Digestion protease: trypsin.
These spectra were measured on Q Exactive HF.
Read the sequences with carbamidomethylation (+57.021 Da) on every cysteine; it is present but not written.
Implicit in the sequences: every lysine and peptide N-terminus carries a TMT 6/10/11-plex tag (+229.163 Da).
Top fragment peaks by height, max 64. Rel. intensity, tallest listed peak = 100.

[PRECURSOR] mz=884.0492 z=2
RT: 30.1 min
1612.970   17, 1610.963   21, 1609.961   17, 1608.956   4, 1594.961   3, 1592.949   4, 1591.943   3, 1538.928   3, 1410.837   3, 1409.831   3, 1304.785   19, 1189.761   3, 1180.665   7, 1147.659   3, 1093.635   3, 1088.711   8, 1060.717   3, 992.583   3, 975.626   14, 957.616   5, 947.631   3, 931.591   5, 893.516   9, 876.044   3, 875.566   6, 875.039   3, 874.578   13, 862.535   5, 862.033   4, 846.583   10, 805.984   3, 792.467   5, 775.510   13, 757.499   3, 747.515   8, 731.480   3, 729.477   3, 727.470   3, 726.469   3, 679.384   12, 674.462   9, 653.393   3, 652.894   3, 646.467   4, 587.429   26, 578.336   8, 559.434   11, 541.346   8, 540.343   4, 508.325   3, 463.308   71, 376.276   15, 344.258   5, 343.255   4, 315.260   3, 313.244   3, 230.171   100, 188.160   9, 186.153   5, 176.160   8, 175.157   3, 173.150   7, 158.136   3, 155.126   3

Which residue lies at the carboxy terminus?
K (lysine).

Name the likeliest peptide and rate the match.
KSTVTITDSK
Probability: 99%
Alternatives: none

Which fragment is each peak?
376.276 is y1+, 463.308 is y2+, 578.336 is y3+, 679.384 is y4+, 792.467 is y5+, 893.516 is y6+, 992.583 is y7+, 1093.635 is y8+, 1180.665 is y9+, 587.429 is b1+, 674.462 is b2+, 775.510 is b3+, 874.578 is b4+, 975.626 is b5+, 1088.711 is b6+, 1189.761 is b7+, 1304.785 is b8+, 652.894 is b8++, 757.499 is b3-H2O+, 957.616 is b5-H2O+, 559.434 is a1+, 646.467 is a2+, 747.515 is a3+, 846.583 is a4+, 947.631 is a5+, 1060.717 is a6+, 875.039 is prec-H2O++, 230.171 is tag ion, 653.393 is b8++ M+1

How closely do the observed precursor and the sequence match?
The m/z calculates to 884.0452, so the error is +4.6 ppm.

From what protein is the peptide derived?
Titin (Ttn, A2ASS6), residues 15534 to 15543.